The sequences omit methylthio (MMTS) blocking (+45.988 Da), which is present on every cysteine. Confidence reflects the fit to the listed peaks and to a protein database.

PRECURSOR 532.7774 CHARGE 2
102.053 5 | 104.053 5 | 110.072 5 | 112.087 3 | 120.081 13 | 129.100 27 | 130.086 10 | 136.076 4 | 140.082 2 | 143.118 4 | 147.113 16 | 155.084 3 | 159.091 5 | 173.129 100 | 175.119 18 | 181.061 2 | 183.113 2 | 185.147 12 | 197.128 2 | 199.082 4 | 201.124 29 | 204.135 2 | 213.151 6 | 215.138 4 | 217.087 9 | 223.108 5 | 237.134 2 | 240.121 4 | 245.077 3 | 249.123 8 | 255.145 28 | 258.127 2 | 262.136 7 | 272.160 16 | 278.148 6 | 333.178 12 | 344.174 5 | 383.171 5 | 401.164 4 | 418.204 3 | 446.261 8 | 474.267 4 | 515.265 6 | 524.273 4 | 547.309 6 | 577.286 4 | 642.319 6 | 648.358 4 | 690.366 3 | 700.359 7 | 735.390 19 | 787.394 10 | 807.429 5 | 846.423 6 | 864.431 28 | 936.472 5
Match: SLESTTLADK
Estimated probability: 0.99
Other candidates: n/a
Modified residues: none
Error: +0.5 ppm
Matched intensity: 47%
Backbone bonds with an ion: 7 of 9
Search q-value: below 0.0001
Taxon: Gallus gallus
Order taken from the database: S1-L2, A8-D9
Labelled peaks:
ion	m/z
y1-NH3	130.086
y1	147.113
a2	173.129
b2-H2O	183.113
internal TL-H2O	197.128
b2	201.124
internal TL	215.138
y3	333.178
y4	446.261
y5	547.309
y6	648.358
y7	735.390
y8-H2O	846.423
y8	864.431

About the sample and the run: The sample was sourced from Gallus gallus. Spleen homogenized in SDS buffer, FASP digestion with trypsin/LysC after TCEP reduction and MMTS alkylation; nanoAcquity UPLC RP-18 160 min gradient, Q Exactive, data-dependent top-12 MS/MS, label-free quantification. Recorded for this sample: strain: specific-pathogen-free White Leghorn; material: spleen; time: 4 days post-infection. Protease used: trypsin. Note that the instrument was Q Exactive.